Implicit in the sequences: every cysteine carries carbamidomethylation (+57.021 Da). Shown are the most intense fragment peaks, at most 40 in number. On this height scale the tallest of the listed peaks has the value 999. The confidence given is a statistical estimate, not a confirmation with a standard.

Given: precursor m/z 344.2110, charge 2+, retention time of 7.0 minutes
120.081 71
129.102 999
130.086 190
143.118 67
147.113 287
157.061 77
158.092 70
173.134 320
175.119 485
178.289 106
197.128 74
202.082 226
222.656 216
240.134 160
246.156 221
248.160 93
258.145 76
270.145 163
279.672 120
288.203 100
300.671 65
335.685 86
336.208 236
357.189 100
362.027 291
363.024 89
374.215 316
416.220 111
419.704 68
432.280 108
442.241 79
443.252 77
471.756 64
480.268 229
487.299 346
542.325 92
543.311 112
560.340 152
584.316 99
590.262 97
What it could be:
#1 SLIGAAR, probability 80%
#2 anything else, probability 20%
Neutral mass: 686.407 Da
Peak labels: 158.092 is y1-NH3+, 175.119 is y1+, 246.156 is y2+, 357.189 is y4-NH3+, 374.215 is y4+, 487.299 is y5+

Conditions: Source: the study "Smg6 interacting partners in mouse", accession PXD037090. Material from Mus musculus was analysed. The sample: material: chromatoid body from testis; genotype: Smg6 germ-cell conditional knockout (Ngn3-Cre); extract: DDX4 immunoprecipitation (chromatoid body isolation). Proteolytic enzyme: trypsin. For these measurements the instrument was LTQ Orbitrap Elite and fragmentation was done by HCD.